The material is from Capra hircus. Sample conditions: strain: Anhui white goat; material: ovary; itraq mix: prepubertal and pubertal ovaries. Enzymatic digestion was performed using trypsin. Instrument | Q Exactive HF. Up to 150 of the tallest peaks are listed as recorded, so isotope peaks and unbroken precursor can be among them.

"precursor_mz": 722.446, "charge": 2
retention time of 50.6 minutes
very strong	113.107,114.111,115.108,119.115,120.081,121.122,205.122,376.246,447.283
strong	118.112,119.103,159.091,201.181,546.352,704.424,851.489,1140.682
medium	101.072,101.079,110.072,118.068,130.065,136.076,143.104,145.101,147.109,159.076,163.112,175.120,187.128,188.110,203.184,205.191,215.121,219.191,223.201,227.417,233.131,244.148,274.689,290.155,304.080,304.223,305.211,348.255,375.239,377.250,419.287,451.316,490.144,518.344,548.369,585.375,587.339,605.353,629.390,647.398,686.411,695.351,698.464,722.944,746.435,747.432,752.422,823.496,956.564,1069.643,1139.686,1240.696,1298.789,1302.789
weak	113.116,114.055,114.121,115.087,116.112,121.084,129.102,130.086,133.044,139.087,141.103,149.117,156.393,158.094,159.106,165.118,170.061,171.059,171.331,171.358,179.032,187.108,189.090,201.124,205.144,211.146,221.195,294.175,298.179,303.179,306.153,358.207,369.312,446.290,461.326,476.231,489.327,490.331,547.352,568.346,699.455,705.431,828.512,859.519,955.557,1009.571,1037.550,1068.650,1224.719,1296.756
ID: (itraq8)-ALQELPLSLR
Match probability: 99%
Modified residues: an iTRAQ 8-plex tag on the N-terminus; Intensity explained: 40%; Cleavages seen: 7 of 9; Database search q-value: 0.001
Peaks accounted for:
| m/z | ion |
|---|---|
| 115.108 | reporter |
| 376.246 | b1 |
| 114.111 | reporter |
| 121.122 | reporter |
| 113.107 | reporter |
| 119.115 | reporter |
| 118.112 | reporter |
| 119.103 | reporter |
| 175.120 | y1 |
| 305.211 | cleaved tag |
| 1069.643 | b7 |
| 585.375 | y5 |
| 746.435 | b4 |
| 956.564 | b6 |
| 377.250 | b1 13C |
| 375.239 | y3 |
| 348.255 | a1 |
| 698.464 | y6 |
| 747.432 | b4 13C |
| 101.072 | immonium Q |
| 358.207 | y3-NH3 |
| 1068.650 | y9 |
| 568.346 | y5-NH3 |
| 113.116 | reporter |
| 859.519 | b5 |
| 114.121 | reporter |
| 489.327 | b2 |
| 955.557 | y8 |
| 158.094 | y1-NH3 |
| 116.112 | reporter |